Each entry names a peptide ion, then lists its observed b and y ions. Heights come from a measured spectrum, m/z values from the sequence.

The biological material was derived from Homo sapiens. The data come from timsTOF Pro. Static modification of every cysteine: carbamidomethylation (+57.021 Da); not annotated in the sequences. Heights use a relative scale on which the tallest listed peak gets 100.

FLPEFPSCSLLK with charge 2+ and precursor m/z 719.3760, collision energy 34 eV
1177.592/100.0 y(10)+
951.497/96.0 y(8)+
261.160/86.0 b(2)+
1080.539/72.0 y(9)+
804.428/24.0 y(7)+

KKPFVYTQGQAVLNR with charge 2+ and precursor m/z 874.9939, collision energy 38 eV
986.538/100.0 y(9)+
501.314/95.8 y(4)+
763.450/72.2 b(6)+
1149.601/68.1 y(10)+
402.246/65.3 y(3)+
1248.674/43.1 b(11)+
1492.791/36.1 y(13)+
757.432/27.8 y(7)+
1347.742/27.8 b(12)+
354.250/15.3 b(3)+
1049.578/12.5 b(9)+
1395.738/12.5 y(12)+

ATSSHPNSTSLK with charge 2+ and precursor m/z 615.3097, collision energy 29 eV
484.215/100.0 b(5)+
970.495/91.5 y(9)+
970.422/67.8 b(10)+
649.352/35.6 y(6)+
746.404/18.6 y(7)+
581.268/15.3 b(6)+

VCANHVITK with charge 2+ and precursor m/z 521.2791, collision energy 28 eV
582.245/100.0 b(5)+
794.398/78.8 b(7)+
711.415/75.8 y(6)+
460.313/62.1 y(4)+
681.314/54.5 b(6)+
248.160/36.4 y(2)+
597.372/31.8 y(5)+
782.452/18.2 y(7)+

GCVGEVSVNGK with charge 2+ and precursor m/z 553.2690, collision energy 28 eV
732.389/100.0 y(7)+
318.177/90.9 y(3)+
603.346/80.0 y(6)+
888.479/58.2 y(9)+
504.278/40.0 y(5)+
789.410/16.4 y(8)+